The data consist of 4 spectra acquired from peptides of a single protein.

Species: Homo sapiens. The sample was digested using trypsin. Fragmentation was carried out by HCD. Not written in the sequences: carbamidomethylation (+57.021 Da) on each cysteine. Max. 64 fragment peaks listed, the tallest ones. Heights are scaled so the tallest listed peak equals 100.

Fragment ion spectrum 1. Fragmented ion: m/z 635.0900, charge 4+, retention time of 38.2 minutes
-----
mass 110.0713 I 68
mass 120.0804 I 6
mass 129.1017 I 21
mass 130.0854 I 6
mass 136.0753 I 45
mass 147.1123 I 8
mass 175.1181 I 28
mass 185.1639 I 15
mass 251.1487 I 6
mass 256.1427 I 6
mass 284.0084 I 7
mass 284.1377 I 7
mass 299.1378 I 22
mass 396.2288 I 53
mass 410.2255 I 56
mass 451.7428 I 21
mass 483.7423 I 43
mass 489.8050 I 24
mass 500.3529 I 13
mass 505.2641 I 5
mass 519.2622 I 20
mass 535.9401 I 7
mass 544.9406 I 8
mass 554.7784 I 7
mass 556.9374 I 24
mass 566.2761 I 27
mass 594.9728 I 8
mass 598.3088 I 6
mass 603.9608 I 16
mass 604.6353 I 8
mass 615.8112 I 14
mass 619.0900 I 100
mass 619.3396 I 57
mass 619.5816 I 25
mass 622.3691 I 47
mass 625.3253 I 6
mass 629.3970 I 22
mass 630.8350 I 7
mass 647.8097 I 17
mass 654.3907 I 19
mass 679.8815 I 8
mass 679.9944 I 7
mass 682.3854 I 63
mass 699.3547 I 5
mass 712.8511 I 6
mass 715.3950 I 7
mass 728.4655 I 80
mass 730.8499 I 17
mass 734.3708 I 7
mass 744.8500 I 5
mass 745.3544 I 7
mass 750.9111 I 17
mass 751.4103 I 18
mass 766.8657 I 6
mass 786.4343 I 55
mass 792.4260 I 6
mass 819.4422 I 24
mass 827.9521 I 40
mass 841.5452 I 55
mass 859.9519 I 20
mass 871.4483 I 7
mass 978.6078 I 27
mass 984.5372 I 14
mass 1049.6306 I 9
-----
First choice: VDRTPLHM[Oxidation]AAADGHAHIVELLVR
Confidence: near certain
Matched peaks: Imm-H (110.0713), y1 (175.1181), LH internal (251.1487), b7^2+ (410.2255), b8^2+ (483.7423), y8^2+ (489.8050), y4 (500.3529), b9^2+ (519.2622), b10^2+ (554.7784), b16^3+ (566.2761), b17^3+ (603.9608), prec-CH4SO^4+ (619.0900), prec-CH4SO^4+ M+1 (619.3396), y11^2+ (622.3691), y5 (629.3970), prec-NH3^4+ (630.8350), b12^2+ (647.8097), a6 (654.3907), y12^2+ (679.8815), b19^3+ (679.9944), b6 (682.3854), y13^2+ (715.3950), y6 (728.4655), b14^2+ (744.8500), b14^2+ M+1 (745.3544), y14^2+ (750.9111), y14^2+ M+1 (751.4103), y15^2+ (786.4343), b7 (819.4422), y16-CH4SO^2+ (827.9521), y7 (841.5452), y16^2+ (859.9519), y8 (978.6078), y9 (1049.6306)

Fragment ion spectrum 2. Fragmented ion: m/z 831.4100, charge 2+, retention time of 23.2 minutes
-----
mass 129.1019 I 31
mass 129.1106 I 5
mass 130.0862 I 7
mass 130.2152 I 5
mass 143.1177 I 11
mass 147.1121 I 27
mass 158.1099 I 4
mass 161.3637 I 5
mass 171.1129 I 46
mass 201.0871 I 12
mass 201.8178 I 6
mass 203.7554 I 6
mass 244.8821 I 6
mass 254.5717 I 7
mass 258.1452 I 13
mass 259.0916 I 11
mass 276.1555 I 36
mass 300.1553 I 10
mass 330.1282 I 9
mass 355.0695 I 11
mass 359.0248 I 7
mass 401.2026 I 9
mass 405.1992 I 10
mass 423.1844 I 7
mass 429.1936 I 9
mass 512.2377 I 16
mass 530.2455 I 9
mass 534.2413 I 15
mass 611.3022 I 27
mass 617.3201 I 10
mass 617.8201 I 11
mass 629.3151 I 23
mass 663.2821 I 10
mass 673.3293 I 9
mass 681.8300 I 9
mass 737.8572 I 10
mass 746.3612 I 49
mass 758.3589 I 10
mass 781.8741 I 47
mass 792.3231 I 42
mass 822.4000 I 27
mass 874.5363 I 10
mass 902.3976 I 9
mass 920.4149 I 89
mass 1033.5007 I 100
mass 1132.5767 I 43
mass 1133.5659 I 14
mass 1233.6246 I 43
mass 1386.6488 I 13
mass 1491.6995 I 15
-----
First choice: VAEETVIKEEEEEK
Confidence: near certain
Matched peaks: y1-H2O (129.1019), y1-NH3 (130.0862), a2 (143.1177), y1 (147.1121), b2 (171.1129), AE internal (201.0871), y2-H2O (258.1452), EE internal (259.0916), y2 (276.1555), b3 (300.1553), AEE internal (330.1282), a4 (401.2026), y3 (405.1992), b4 (429.1936), b5-H2O (512.2377), b5 (530.2455), y4 (534.2413), b6-H2O (611.3022), y10^2+ (617.3201), y10^2+ M+1 (617.8201), b6 (629.3151), y5 (663.2821), y11-NH3^2+ (673.3293), y11^2+ (681.8300), y12-NH3^2+ (737.8572), y12^2+ (746.3612), b13^2+ (758.3589), y13^2+ (781.8741), y6 (792.3231), prec-H2O^2+ (822.4000), y7-H2O (902.3976), y7 (920.4149), y8 (1033.5007), y9 (1132.5767), y10 (1233.6246), b12 (1386.6488), y12 (1491.6995)

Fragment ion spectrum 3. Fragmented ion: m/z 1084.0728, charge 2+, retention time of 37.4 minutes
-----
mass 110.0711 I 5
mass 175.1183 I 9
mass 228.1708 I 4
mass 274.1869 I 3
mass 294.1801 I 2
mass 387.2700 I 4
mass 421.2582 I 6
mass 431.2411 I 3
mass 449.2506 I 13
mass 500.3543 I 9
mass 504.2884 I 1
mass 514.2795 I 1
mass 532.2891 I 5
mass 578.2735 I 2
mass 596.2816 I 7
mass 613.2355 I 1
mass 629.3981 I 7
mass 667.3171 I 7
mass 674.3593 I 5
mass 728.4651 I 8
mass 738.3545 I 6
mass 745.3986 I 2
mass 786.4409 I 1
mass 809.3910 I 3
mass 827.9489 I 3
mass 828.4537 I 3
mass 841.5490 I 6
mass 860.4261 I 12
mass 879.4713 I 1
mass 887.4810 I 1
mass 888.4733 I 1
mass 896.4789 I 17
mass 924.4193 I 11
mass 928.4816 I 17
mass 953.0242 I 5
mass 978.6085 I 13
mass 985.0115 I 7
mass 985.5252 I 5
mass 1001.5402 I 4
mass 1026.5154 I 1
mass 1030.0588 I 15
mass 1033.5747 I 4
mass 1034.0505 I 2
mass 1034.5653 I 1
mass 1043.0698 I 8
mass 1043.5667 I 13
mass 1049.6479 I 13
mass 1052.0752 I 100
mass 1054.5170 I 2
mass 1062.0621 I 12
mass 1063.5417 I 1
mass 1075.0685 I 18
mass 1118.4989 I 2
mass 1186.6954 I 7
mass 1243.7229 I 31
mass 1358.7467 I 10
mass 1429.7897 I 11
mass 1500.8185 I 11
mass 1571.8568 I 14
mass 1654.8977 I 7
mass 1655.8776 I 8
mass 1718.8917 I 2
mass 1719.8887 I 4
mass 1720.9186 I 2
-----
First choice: TPLHM[Oxidation]AAADGHAHIVELLVR
Confidence: near certain
Matched peaks: Imm-H (110.0711), y1 (175.1183), y2 (274.1869), b3-H2O (294.1801), y3 (387.2700), b4-H2O (431.2411), b4 (449.2506), y4 (500.3543), b5-CH4SO (532.2891), b5-H2O (578.2735), b5 (596.2816), y5 (629.3981), b6 (667.3171), b7-CH4SO (674.3593), y6 (728.4651), b7 (738.3545), b8-CH4SO (745.3986), y15^2+ (786.4409), b8 (809.3910), y7 (841.5490), b9-CH4SO (860.4261), y17-CH4SO^2+ (896.4789), b9 (924.4193), y17^2+ (928.4816), y18-CH4SO^2+ (953.0242), y8 (978.6085), y18^2+ (985.0115), y9 (1049.6479), prec-CH4SO^2+ (1052.0752), prec-H2O^2+ (1075.0685), b11 (1118.4989), y10 (1186.6954), y11 (1243.7229), y12 (1358.7467), y13 (1429.7897), y14 (1500.8185), y15 (1571.8568), y16-CH4SO (1654.8977), y16 (1718.8917)

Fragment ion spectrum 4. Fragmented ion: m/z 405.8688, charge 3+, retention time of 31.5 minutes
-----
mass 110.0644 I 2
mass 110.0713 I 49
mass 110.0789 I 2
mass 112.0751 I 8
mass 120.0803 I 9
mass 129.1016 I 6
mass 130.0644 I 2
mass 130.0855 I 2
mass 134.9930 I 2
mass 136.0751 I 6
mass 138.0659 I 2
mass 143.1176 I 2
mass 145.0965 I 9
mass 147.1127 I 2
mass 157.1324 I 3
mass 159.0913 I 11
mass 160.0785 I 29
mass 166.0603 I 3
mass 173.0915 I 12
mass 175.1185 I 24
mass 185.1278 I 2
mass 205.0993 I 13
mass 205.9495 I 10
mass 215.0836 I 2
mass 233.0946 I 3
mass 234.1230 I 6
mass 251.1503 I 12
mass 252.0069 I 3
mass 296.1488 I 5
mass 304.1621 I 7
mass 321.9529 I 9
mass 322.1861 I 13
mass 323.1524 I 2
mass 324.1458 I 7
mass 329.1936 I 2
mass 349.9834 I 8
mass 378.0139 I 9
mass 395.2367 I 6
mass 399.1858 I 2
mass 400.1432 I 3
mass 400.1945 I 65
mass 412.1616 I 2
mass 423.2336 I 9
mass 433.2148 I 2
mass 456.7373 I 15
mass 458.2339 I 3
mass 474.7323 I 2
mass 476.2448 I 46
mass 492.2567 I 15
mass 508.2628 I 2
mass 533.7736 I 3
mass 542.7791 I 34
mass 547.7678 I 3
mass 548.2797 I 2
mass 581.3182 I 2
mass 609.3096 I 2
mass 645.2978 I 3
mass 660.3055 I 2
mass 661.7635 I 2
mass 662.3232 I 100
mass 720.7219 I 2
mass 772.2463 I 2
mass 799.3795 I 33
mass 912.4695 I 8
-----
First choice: MTALHWATER
Confidence: near certain
Matched peaks: Imm-H (110.0713), TA-CO internal (145.0965), AL-CO internal (157.1324), Imm-W (159.0913), TA internal (173.0915), y1 (175.1185), AL internal (185.1278), a2 (205.0993), b2-H2O (215.0836), b2 (233.0946), LH internal (251.1503), HW-CO internal (296.1488), y2 (304.1621), ALH internal (322.1861), y5-NH3^2+ (323.1524), HW internal (324.1458), y6^2+ (400.1945), TALH internal (423.2336), y7^2+ (456.7373), y4-H2O (458.2339), y4 (476.2448), y8^2+ (492.2567), ALHW internal (508.2628), y9-H2O^2+ (533.7736), y9^2+ (542.7791), y5-NH3 (645.2978), y5 (662.3232), y6 (799.3795), y7 (912.4695)

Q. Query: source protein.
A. GA-binding protein subunit beta-2 (GABPB2, Q8TAK5).

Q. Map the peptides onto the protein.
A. VDRTPLHMAAADGHAHIVELLVR (70-92), TPLHMAAADGHAHIVELLVR (73-92), MTALHWATER (105-114), VAEETVIKEEEEEK (316-329).

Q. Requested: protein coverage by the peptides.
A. The coverage comes to 47 of 448 residues, or 10%.